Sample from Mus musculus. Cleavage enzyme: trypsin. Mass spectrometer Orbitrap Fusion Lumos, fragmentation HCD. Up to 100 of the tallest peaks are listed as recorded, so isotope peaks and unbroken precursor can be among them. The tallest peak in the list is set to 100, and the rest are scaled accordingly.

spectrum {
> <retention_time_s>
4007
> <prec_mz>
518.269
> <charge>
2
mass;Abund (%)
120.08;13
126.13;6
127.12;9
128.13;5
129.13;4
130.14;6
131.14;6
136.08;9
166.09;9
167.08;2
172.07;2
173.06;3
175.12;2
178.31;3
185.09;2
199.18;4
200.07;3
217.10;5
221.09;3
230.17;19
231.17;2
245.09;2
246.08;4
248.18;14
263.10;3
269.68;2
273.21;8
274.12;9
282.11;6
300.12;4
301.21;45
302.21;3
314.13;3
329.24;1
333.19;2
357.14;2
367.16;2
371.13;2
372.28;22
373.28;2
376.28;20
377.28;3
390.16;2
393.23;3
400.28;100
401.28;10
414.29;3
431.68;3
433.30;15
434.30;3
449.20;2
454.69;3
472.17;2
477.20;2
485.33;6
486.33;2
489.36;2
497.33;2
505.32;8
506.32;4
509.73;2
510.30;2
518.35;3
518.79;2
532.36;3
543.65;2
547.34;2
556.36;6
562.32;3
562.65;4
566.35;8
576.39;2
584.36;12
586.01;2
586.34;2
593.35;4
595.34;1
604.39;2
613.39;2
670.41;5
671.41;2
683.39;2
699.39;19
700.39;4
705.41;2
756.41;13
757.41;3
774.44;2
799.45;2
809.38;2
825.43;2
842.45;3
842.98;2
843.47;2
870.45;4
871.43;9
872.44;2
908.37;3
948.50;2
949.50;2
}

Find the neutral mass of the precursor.
It comes to 1034.523 Da, via (m/z − 1.00728) × 2.

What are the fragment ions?
166.09 -> y1 | 301.21 -> b1 | 400.28 -> b2 | 497.33 -> b3 | 584.36 -> b4 | 699.39 -> b5 | 756.41 -> b6 | 870.45 -> b7 | 263.10 -> y2-17 | 566.35 -> b4-18 | 273.21 -> a1 | 372.28 -> a2 | 556.36 -> a4 | 842.45 -> a7 | 167.08 -> int PS-18 | 172.07 -> int GN | 173.06 -> int DG | 185.09 -> int PS | 282.11 -> int PSD-18 | 300.12 -> int PSD | 357.14 -> int PSDG | 120.08 -> immonium F | 230.17 -> intact tag | 126.13 -> reporter | 127.12 -> reporter | 128.13 -> reporter | 129.13 -> reporter | 130.14 -> reporter | 131.14 -> reporter | 231.17 -> intact tag isotope | 302.21 -> b1 isotope | 373.28 -> a2 isotope | 401.28 -> b2 isotope | 700.39 -> b5 isotope | 757.41 -> b6 isotope

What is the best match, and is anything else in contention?
[TMT6plex]-AVPSDGNF
Conf.: very high, 99%